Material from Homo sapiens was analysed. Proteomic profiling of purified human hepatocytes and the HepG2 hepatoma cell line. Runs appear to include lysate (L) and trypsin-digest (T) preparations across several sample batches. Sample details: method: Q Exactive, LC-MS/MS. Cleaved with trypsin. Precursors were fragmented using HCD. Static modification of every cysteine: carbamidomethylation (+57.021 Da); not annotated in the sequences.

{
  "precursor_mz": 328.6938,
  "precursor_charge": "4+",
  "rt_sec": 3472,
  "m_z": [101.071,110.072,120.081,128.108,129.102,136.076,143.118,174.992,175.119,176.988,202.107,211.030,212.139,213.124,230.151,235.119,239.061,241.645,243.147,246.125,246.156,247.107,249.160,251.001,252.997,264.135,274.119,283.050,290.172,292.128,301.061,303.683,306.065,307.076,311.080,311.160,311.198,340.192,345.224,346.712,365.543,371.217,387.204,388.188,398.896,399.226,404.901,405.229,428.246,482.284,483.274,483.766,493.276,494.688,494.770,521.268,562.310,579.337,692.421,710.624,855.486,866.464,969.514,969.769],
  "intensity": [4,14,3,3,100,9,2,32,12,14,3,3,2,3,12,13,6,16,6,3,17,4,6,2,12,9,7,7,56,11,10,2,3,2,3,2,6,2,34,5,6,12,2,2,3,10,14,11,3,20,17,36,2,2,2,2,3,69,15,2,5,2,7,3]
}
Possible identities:
1) VTKQYLPHVAR: 0.99
Modifications: none
Error: +0.1 ppm
Share of listed intensity explained: 55%
Cleavages seen: 9 of 10
Protein: Surfeit locus protein 4 (SURF4, O15260)
Species: Homo sapiens
Precursor neutral mass: 1310.746 Da
Order taken from the database: K3-Q4
Fragment ions: 579.337 = y5, 290.172 = y5++, 483.766 = y8-NH3++, 345.224 = y3, 482.284 = y4, 246.156 = y2, 241.645 = y4++, 692.421 = y6, 404.901 = y10+++, 110.072 = immonium H, 235.119 = PH internal, 371.217 = y9+++, 230.151 = TK internal, 175.119 = y1, 292.128 = QY internal, 264.135 = QY-CO internal, 136.076 = immonium Y, 855.486 = y7, 346.712 = y6++, 101.071 = immonium Q, 562.310 = y5-NH3, 428.246 = y7++, 212.139 = TK-H2O internal, 521.268 = TKQY internal